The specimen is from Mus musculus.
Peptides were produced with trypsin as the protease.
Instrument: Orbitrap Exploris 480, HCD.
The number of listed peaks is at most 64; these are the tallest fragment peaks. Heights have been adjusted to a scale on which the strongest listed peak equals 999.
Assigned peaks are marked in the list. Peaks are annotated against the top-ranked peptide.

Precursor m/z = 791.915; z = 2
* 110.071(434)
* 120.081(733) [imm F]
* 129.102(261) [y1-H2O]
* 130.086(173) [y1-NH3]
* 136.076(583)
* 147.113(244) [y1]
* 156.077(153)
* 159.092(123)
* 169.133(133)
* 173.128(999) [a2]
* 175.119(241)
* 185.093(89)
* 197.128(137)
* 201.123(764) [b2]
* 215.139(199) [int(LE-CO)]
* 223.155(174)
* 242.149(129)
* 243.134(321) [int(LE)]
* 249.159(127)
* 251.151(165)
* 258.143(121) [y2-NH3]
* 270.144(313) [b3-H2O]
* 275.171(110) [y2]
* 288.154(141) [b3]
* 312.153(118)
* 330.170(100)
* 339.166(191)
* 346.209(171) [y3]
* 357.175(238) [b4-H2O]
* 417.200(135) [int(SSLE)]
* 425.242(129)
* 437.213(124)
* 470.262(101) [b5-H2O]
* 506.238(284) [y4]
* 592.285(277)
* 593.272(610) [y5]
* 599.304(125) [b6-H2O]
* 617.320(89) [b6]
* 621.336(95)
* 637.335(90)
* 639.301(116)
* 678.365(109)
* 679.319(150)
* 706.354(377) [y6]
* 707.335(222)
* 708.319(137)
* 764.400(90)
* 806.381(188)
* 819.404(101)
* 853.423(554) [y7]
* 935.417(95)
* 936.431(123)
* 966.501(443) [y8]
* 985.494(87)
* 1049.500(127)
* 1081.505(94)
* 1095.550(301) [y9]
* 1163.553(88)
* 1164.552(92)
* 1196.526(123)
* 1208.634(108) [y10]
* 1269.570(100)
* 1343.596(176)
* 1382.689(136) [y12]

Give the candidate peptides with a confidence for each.
#1 SLSSLELFLSC(cam)AQK: probable, 90%

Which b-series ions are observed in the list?
b2, b3 and b6.